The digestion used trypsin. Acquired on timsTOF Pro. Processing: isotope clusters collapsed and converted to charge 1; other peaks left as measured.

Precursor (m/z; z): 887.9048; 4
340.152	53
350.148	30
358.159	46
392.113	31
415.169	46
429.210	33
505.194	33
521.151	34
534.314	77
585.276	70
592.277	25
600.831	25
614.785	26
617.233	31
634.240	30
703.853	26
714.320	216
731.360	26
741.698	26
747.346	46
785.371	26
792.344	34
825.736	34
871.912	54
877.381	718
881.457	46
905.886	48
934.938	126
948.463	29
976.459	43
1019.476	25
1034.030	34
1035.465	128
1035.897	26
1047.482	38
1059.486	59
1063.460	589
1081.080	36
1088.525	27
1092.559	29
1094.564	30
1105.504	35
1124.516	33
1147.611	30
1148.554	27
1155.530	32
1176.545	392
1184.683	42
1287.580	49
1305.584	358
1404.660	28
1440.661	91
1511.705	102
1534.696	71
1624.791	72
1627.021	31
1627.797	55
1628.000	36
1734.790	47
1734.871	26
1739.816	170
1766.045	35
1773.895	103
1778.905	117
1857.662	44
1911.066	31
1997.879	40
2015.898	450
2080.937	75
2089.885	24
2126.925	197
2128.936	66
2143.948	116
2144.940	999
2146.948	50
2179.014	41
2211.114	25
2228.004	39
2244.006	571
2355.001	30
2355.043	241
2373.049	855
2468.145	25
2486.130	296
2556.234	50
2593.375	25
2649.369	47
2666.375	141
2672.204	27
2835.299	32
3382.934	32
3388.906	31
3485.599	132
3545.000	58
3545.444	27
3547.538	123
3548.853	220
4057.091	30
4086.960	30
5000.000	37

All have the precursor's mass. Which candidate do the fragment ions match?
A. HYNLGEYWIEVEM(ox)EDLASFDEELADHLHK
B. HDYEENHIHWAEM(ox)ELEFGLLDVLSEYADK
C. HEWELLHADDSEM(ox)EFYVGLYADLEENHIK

A; HYNLGEYWIEVEM(ox)EDLASFDEELADHLHK.

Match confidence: confident
Ion assignments:
- 2144.94: y18
- 2373.05: y20
- 877.38: b7
- 1063.46: b8
- 2244.01: y19
- 2015.90: y17
- 1176.55: b9
- 1305.58: b10
- 2486.13: y21
- 2355.04: y20-18
- 714.32: b6
- 2126.93: y18-18
- 1739.82: y15
- 1035.47: a8
- 934.94: y16^2+
- 1511.71: y13
- 1440.66: y12
- 534.31: y4
- 2080.94: y18-64
- 1624.79: y14
- 585.28: b5
- 340.15: internal EVE-18
- 1287.58: b10-18
- 747.35: y13-18^2+
- 358.16: internal EVE
- 415.17: b3
- 1997.88: y17-18
- 521.15: internal EM(ox)ED
- 429.21: internal WIE
- 505.19: internal EVEM(ox)
- 392.11: internal M(ox)ED
- 350.15: internal YW
- 1404.66: b11
- 2672.20: y22
- 1148.55: a9
- 592.28: internal EYWI